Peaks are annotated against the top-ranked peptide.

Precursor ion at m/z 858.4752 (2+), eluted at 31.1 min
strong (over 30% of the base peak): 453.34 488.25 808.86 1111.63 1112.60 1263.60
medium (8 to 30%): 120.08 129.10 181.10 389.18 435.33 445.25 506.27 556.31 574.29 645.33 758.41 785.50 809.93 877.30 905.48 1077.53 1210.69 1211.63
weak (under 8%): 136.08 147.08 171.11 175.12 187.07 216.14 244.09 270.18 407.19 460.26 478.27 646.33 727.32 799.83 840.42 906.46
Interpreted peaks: 785.50 = y7; 1111.63 = y11; 556.31 = y11++; 1210.69 = y12 +V; 407.19 = b4; 506.27 = b5 +V; 389.18 = b4-H2O; 488.25 = b5-H2O; 181.10 = a2
Match: (-17.03)-QPPTVVPGGDLAKVQRA (highly likely)
Mods: cyclisation to pyroglutamate on the N-terminus
Chemical formula: C76H126N22O23
Theoretical neutral mass: 1714.9366 Da
Share of listed intensity explained: 33%
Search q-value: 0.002

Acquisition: The sample under study is from Homo sapiens. The sample: material: blood serum; clinical group: healthy; extract: endogenous peptides (below 10 kDa ultrafiltrate, C18 desalted). The spectra come from peptides that were not subjected to protease digestion. Spectra from Q Exactive HF.